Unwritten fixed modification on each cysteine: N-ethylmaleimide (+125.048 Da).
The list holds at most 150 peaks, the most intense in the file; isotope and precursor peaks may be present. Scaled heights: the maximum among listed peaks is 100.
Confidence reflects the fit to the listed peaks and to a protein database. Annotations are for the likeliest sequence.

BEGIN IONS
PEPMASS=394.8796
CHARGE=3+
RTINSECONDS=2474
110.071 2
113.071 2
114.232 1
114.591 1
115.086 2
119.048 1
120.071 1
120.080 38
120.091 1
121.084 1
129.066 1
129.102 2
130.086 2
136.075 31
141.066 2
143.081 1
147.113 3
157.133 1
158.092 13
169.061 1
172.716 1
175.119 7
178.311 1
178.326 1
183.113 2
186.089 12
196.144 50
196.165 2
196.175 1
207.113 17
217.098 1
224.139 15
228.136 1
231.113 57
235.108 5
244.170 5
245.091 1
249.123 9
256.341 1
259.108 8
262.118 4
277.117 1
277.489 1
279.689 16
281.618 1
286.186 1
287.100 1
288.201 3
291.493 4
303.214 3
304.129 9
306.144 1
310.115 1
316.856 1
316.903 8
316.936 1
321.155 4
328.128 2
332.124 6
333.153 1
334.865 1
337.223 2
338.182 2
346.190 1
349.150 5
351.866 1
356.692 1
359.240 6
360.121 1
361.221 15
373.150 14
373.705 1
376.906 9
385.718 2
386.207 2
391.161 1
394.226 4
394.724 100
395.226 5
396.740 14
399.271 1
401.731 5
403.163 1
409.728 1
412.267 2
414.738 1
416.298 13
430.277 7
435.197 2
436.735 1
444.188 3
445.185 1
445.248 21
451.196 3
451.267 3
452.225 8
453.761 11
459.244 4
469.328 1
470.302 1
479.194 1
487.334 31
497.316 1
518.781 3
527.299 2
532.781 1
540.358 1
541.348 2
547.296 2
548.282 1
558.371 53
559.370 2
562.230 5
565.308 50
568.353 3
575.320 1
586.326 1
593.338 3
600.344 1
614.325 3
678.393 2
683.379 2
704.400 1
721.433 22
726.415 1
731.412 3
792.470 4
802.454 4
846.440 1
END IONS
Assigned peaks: y1 +K 147.113, y2 +R 303.214, y3 +L 416.298, y4 +A 487.334, y4^2+ 244.170, y5 +A 558.371, y5^2+ 279.689, y6 +Y 721.433, y6^2+ 361.221, y7 +A 792.470, y7^2+ 396.740, y8^2+ +N 453.761, y9^2+ +F 527.299, y9^3+ 351.866, b2 +EF 277.117, b3 +N 391.161, y1-H2O 129.102, y1-NH3 130.086, y2-NH3 286.186, y3-NH3 399.271, y5-NH3 541.348, y8-NH3^2+ 445.248, y9-NH3^2+ 518.781, b2-H2O 259.108, b3-H2O 373.150, b4-H2O 444.188, a2 249.123, internal AA-CO 115.086, internal AA 143.081, internal AY-CO 207.113, internal AY 235.108, internal FN 262.118, internal AYA 306.144, internal FNA 333.153, internal NAY 349.150, internal AALR 412.267, immonium F 120.080, immonium Y 136.075, immonium F isotope 121.084, y5 isotope 559.370
Top candidate: EFNAYAALRK, probability 99%
Modified residues: none; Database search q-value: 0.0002; Order taken from the database: none

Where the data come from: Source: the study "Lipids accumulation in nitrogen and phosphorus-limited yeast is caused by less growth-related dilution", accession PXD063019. The study's record names Yarrowia lipolytica and Rhodotorula toruloides. Experimental condition: strain: IFO0880; material: cells; method: label-free data-dependent acquisition, Orbitrap Fusion Lumos. Protein digestion was performed with trypsin. Acquired with HCD fragmentation.